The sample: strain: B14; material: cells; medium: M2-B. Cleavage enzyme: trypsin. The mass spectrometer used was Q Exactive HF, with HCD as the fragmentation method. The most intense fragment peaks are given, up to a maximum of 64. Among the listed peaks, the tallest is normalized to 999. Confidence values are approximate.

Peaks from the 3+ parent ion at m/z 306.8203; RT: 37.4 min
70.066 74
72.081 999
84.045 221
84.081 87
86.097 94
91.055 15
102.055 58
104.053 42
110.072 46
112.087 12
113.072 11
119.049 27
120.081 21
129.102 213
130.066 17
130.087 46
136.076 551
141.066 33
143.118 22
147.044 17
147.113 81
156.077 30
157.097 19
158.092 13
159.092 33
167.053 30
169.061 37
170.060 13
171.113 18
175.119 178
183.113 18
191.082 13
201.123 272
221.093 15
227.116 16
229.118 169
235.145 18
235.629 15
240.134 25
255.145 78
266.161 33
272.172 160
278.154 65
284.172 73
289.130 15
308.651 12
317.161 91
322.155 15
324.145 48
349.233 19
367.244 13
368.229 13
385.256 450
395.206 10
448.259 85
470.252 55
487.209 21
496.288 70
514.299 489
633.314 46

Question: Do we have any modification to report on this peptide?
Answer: The answer is no.

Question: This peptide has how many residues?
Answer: It has 7 residues.

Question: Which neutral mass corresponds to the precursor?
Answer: Multiplying (m/z − 1.00728) by 3 gives a neutral mass of 917.439 Da.

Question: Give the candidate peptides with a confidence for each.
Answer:
#1 EGVYWHK - 99%

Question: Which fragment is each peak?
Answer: 72.081 = imm(V); 136.076 = imm(Y); 84.045 = imm(E-18); 129.102 = y1-18; 317.161 = y4(2+); 84.081 = imm(K-17); 147.113 = y1; 284.172 = y2; 102.055 = a1; 470.252 = y3; 633.314 = y4; 130.087 = y1-17; 110.072 = imm(H); 169.061 = b2-18; 266.161 = y2-18; 159.092 = imm(W); 487.209 = int YWH; 227.116 = y3-17(2+); 235.629 = y3(2+); 308.651 = y4-17(2+); 395.206 = y6(2+)

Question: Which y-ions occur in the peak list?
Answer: y1, y2, y3, y4 and y6.